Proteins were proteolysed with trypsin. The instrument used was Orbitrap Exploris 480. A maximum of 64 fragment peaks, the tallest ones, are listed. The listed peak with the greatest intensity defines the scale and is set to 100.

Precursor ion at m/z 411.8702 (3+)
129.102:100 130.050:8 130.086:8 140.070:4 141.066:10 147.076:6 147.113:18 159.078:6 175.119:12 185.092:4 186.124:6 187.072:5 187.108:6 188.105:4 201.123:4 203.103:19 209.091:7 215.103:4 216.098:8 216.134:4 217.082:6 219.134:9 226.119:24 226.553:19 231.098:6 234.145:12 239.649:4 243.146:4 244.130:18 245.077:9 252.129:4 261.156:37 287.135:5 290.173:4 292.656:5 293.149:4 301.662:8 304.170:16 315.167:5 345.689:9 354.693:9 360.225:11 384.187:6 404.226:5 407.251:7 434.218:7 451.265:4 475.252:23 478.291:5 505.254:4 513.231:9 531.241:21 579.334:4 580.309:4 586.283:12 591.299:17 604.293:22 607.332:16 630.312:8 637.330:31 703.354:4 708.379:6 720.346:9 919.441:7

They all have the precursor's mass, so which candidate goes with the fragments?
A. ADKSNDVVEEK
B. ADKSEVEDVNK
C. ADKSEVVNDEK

B - ADKSEVEDVNK. The b and y ions that match come to 5 for A, 10 for B and 8 for C.

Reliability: confident
Peak assignments: [(147.11, "y1"), (261.16, "y2"), (360.23, "y3"), (475.25, "y4"), (604.29, "y5"), (919.44, "y8"), (187.07, "b2"), (315.17, "b3"), (531.24, "b5"), (630.31, "b6"), (129.10, "y1-18"), (130.09, "y1-17"), (243.15, "y2-18"), (244.13, "y2-17"), (586.28, "y5-18"), (384.19, "b4-18"), (513.23, "b5-18"), (159.08, "a2")]